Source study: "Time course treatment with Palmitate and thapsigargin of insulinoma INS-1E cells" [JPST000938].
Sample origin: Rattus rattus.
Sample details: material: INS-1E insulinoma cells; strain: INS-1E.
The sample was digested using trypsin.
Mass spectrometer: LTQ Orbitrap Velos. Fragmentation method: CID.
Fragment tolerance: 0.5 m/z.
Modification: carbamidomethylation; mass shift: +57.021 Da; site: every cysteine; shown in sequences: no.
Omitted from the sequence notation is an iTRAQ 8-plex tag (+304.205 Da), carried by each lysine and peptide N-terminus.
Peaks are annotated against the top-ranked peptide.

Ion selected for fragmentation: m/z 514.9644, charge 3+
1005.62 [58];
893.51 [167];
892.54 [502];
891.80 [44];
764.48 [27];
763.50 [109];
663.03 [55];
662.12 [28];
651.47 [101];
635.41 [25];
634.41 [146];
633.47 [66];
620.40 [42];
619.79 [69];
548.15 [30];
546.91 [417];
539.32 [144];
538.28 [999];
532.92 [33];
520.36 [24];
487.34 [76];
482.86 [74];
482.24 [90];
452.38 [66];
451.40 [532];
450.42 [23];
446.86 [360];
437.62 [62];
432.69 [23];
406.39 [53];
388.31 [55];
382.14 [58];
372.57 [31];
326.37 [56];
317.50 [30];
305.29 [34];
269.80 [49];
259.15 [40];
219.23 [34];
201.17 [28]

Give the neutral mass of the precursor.
Neutral mass = 3 × (m/z − 1.00728) = 1541.871 Da.

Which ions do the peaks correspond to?
y(1) 451.40; y(2) 538.28; y(2)^2 269.80; y(3) 651.47; y(3)^2 326.37; b(1) 406.39; b(3) 634.41; b(4) 763.50; b(5) 892.54; b(5)^2 446.86; b(6) 1005.62; b(7)^2 546.91; y(3)-H2O 633.47; b(2)-H2O 487.34; y(1) 13C 452.38; y(2) 13C 539.32; b(3) 13C 635.41; b(4) 13C 764.48; b(5) 13C 893.51

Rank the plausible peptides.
{"TVEEELSK": "near certain, 99%"}